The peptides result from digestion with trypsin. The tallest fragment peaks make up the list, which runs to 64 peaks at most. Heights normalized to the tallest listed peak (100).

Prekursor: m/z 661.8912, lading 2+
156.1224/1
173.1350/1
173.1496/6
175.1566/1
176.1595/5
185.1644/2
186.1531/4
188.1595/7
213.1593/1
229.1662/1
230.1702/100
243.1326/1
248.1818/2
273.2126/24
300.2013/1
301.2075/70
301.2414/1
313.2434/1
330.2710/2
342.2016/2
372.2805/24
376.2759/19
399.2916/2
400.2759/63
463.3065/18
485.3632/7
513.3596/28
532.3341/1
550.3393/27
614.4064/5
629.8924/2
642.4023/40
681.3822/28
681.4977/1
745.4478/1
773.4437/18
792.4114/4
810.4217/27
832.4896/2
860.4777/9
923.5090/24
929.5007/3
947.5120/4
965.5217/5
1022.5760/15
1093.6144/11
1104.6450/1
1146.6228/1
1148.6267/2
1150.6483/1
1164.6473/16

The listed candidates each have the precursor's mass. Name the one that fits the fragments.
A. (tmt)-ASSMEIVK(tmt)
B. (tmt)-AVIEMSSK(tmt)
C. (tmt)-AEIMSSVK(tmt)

The answer is B. Matched b and y ions by option: 4 for A, 14 for B and 4 for C.

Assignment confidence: very high
Explained peaks: internal-VI-CO (185.1644), internal-VI (213.1593), cleaved tag (230.1702), internal-IE (243.1326), a1 (273.2126), b1 (301.2075), internal-VIE (342.2016), a2 (372.2805), y1 (376.2759), b2 (400.2759), y2 (463.3065), a3 (485.3632), b3 (513.3596), y3-H2O (532.3341), y3 (550.3393), a4 (614.4064), b4 (642.4023), y4 (681.3822), a5 (745.4478), b5 (773.4437), y5-H2O (792.4114), y5 (810.4217), b6 (860.4777), y6 (923.5090), b7-H2O (929.5007), b7 (947.5120), y7 (1022.5760)